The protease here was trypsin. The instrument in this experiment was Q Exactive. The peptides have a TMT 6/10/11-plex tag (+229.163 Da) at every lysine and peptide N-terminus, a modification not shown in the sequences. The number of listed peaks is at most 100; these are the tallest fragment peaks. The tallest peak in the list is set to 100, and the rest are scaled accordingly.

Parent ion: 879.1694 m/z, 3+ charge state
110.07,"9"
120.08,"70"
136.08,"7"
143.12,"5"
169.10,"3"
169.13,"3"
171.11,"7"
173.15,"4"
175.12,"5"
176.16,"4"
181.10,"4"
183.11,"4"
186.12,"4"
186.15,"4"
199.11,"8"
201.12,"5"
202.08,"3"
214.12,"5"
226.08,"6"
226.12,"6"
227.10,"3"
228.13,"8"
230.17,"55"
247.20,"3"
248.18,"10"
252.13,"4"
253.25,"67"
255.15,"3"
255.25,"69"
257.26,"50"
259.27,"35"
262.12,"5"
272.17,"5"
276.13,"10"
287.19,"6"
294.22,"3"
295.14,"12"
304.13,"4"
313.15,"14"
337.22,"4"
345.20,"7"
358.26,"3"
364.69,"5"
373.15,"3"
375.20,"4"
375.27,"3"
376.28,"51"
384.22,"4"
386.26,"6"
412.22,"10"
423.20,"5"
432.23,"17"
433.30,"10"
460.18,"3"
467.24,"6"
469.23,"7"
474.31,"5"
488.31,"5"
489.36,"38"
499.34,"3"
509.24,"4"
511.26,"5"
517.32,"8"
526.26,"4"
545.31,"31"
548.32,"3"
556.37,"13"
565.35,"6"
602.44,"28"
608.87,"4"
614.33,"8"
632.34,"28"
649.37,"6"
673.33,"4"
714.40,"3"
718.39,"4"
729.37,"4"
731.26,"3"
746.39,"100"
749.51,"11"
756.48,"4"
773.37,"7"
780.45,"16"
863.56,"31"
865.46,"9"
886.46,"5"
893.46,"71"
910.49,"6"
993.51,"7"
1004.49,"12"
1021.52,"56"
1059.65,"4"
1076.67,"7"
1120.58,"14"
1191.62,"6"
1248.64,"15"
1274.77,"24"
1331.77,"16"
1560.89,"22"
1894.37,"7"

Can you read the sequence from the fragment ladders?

Given a precursor m/z of 879.1694 and a charge of 3+, the neutral mass equals 2634.486 Da.

y ions read from the C-terminal end; the starting point is water plus a proton (19.018):
y1 376.28: +357.26 = K(+229.16)
y2 489.36: +113.08 = L/I
y3 602.44: +113.08 = L/I
y4 749.51: +147.07 = F
y5 863.56: +114.05 = N
y7 1076.67: +213.11 = possibly G + R, or N + V (order not shown)
y9 1274.77: +198.10 = possibly P + T (order not shown)
Spacing between the final y ion and MH+: 1360.72 = an unassigned stretch

We read the b series from the N-terminus, starting from a proton (1.007):
b1 345.20: +344.19 = D with the terminal +229.16
b2 432.23: +87.03 = S
b3 545.31: +113.08 = L/I
b4 632.34: +87.03 = S
b5 746.39: +114.05 = N
b6 893.46: +147.07 = F
b7 1021.52: +128.06 = Q
b8 1120.58: +99.06 = V
b9 1191.62: +71.04 = A
b10 1248.64: +57.02 = G

Across the two ladders, b 1248.64 to the complement of y 1274.77: 113.09 = L/I

These steps get as far as DSLSNFQVAGL[198.10 Da][213.11 Da]NFLLK, leaving the gaps open. L is written for L/I.

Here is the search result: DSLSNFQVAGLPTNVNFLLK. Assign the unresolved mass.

The gap of 198.10 is PT, calculated 198.100.
The gap of 213.11 is NV, calculated 213.111.
Total: 2634.479 Da calculated, 2634.486 Da from the precursor.

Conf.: 99%
Peak labels: F immonium at 120.08, int(VA-CO) at 143.12, int(VA) at 171.11, int(PT-H2O) at 181.10, int(SL-H2O) at 183.11, int(NV-CO) at 186.12, int(PT) at 199.11, int(SL) at 201.12, int(SN) at 202.08, int(NV) at 214.12, int(QV) at 228.13, whole tag at 230.17, int(NF) at 262.12, int(FQ) at 276.13, int(PTN-H2O) at 295.14, int(PTN) at 313.15, b1 at 345.20, y1-H2O at 358.26, int(FQV) at 375.20, y1 at 376.28, int(PTNV) at 412.22, b2 at 432.23, y2 at 489.36, a3 at 517.32, int(PTNVN) at 526.26, b3 at 545.31, y3 at 602.44, b4-H2O at 614.33, b4 at 632.34, int(PTNVNF) at 673.33, a5 at 718.39, b5 at 746.39, y4 at 749.51, y5 at 863.56, a6 at 865.46, b6 at 893.46, a7 at 993.51, b7-NH3 at 1004.49, b7 at 1021.52, y7-NH3 at 1059.65, y7 at 1076.67, b8 at 1120.58, b9 at 1191.62, b10 at 1248.64, y9 at 1274.77